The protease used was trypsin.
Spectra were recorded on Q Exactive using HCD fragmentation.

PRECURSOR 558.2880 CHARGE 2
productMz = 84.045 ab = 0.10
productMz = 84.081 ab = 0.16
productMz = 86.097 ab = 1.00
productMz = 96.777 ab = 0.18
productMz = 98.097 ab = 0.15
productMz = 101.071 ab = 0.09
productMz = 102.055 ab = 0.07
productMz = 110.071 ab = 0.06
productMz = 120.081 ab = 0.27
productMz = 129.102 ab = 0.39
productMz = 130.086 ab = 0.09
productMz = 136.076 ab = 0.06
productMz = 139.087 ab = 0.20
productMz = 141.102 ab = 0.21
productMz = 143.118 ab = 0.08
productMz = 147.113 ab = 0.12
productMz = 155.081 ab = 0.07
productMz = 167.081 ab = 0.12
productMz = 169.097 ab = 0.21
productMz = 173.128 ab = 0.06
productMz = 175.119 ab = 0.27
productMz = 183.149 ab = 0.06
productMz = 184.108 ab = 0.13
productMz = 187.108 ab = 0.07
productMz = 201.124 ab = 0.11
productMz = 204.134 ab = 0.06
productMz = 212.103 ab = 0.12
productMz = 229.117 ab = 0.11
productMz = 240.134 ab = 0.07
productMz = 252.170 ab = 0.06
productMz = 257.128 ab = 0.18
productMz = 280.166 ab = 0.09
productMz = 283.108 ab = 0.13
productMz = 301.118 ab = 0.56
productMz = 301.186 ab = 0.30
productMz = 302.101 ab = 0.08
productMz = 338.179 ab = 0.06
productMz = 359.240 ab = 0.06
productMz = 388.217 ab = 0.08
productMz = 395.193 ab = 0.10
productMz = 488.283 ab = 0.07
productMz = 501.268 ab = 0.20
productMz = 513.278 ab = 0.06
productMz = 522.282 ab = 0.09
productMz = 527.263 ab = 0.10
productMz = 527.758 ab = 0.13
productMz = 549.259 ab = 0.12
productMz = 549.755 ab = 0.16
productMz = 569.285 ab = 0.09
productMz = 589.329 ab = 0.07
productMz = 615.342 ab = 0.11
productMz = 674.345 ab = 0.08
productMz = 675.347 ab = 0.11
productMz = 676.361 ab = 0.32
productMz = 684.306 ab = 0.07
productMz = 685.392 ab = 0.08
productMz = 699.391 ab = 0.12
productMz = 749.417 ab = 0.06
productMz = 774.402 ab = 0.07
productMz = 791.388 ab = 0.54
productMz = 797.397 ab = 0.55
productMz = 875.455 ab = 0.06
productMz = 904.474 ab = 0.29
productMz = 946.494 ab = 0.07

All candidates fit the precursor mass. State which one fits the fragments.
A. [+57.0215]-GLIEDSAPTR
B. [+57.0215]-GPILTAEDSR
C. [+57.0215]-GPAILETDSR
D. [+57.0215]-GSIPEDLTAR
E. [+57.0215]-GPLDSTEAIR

E
b and y ions matched: 2 for A, 5 for B, 4 for C, 2 for D and 9 for E.

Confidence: 85%
Peak labels: 175.119 (y1+), 359.240 (y3+), 488.283 (y4+), 589.329 (y5+), 676.361 (y6+), 791.388 (y7+), 904.474 (y8+), 501.268 (y9++), 212.103 (b2+), 184.108 (a2+), 84.045 (immonium E-H2O), 86.097 (immonium L/I), 102.055 (immonium E)